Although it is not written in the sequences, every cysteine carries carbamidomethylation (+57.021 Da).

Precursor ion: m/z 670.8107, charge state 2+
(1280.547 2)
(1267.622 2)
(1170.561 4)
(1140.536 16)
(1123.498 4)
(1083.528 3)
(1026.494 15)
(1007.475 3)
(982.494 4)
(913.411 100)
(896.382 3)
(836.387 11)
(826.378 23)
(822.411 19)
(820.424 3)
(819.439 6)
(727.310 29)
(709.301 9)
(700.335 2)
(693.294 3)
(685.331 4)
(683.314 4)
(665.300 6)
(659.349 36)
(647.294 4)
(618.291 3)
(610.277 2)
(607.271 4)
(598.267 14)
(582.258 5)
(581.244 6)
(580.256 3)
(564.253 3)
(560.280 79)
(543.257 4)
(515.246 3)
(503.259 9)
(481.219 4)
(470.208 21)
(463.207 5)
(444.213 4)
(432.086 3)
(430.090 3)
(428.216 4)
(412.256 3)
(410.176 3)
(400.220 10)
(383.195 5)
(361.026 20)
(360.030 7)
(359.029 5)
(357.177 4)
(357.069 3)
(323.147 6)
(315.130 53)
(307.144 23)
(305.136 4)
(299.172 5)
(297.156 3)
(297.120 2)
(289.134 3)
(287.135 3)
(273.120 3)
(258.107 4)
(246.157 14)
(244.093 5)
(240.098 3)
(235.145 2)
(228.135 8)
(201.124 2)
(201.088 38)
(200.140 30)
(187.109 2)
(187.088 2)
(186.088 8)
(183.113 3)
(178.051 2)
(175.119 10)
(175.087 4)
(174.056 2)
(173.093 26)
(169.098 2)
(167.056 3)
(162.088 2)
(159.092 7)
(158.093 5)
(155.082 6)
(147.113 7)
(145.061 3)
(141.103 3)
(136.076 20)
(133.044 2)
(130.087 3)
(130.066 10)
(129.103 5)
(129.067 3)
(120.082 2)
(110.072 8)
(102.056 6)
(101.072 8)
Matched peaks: 101.072 = Q immonium | 102.056 = E immonium | 129.103 = y1-H2O | 130.087 = y1-NH3 | 133.044 = C(cam) immonium | 136.076 = Y immonium | 147.113 = y1 | 169.098 = int. SV-H2O | 173.093 = a2 | 183.113 = int. IS-H2O | 187.109 = int. SV | 200.140 = int. NI-CO | 201.088 = b2 | 201.124 = int. IS | 228.135 = int. NI | 240.098 = int. EQ-H2O | 244.093 = int. EN | 258.107 = int. EQ | 287.135 = a3 | 289.134 = y2-H2O | 297.120 = b3-H2O | 307.144 = y2 | 315.130 = b3 | 357.177 = int. ENI | 400.220 = a4 | 428.216 = b4 | 444.213 = int. ENIS | 470.208 = y3 | 515.246 = b5 | 580.256 = y4-H2O | 581.244 = y4-NH3 | 598.267 = y4 | 709.301 = y5-H2O | 727.310 = y5 | 826.378 = y6 | 896.382 = y7-NH3 | 913.411 = y7 | 1026.494 = y8 | 1140.536 = y9
Sequences that fit:
#1 AENISVEQYCK - 0.99
Formula: C56H89N15O21S | Precursor error: -0.7 ppm | Explained intensity: 56% | Bond coverage: 9 of 10 | Observed mass: 1339.607 Da | Order not fixed by the main ion series: A1-E2

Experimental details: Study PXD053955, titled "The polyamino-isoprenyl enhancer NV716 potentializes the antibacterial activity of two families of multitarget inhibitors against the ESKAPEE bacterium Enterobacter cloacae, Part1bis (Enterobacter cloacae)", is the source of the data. The material is from Enterobacter cloacae. Experimental condition: strain: ATCC 23355; material: cell lysate; extract: streptavidin enrichment of click-labelled proteins. Proteolysis was carried out with trypsin. Instrument: Q Exactive Plus. Note that fragments of known charge are reported as if singly charged.